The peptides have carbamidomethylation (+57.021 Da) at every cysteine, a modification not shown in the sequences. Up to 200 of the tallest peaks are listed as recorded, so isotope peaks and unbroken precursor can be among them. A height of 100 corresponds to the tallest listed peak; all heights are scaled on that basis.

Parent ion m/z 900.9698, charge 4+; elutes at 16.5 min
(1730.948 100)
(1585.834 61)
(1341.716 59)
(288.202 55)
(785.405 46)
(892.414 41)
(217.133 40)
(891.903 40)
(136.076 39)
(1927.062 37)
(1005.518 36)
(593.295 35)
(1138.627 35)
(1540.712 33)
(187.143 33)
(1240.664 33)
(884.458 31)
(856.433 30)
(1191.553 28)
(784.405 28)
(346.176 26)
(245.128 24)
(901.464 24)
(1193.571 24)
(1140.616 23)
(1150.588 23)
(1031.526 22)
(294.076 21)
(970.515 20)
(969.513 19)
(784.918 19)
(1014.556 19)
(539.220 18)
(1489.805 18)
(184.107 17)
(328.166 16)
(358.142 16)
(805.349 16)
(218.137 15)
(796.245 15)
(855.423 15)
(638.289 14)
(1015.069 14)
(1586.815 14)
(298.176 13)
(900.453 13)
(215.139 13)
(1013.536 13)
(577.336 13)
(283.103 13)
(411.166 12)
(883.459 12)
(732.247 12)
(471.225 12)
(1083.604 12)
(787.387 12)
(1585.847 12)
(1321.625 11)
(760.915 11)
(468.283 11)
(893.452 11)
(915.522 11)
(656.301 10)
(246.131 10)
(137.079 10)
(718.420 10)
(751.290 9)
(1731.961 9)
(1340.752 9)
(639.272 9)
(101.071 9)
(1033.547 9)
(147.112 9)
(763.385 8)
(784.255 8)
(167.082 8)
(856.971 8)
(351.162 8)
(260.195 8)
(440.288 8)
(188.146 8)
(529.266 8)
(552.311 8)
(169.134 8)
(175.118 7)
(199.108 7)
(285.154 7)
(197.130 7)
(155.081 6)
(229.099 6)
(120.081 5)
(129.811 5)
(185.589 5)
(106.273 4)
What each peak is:
| m/z | ion |
|---|---|
| 147.112 | y1 +K |
| 593.295 | y5 |
| 787.387 | y7 +GH |
| 1013.536 | y9 +II |
| 1150.588 | y10 +H |
| 760.915 | y14++ |
| 1730.948 | y16 +PL |
| 915.522 | y17++ +V |
| 1927.062 | y18 +P |
| 1014.556 | y19++ +T |
| 1586.815 | y29++ |
| 656.301 | b6 |
| 856.971 | y16-H2O++ |
| 283.103 | b3-H2O |
| 411.166 | b4-H2O |
| 539.220 | b5-H2O |
| 638.289 | b6-H2O |
| 639.272 | b6-NH3 |
| 285.154 | int NGI |
| 298.176 | int TPV |
| 328.166 | int VPM |
| 358.142 | int PME |
| 471.225 | int PMEL |
| 101.071 | imm(Q) |
| 136.076 | imm(Y) |
| 137.079 | imm(Y) isotope |
| 1731.961 | y16 isotope |
Peptide matches:
1. ENGQQVPMELYNGITPVPLSGLIHIIGHPYGEK [90%]
Mods: none | Molecular formula: C163H254N42O48S | Error: +1.5 ppm | Intensity explained: 28% | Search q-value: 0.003 | Residues the ladder does not order: E1-Q4, Q5-V6, P7-I14, P18-L19, S20-I23, G27-H28, P29-E32

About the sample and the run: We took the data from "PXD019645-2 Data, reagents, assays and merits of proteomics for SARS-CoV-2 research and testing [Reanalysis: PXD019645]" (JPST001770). Proteolytic enzyme: trypsin. Data were collected on Orbitrap Fusion Lumos.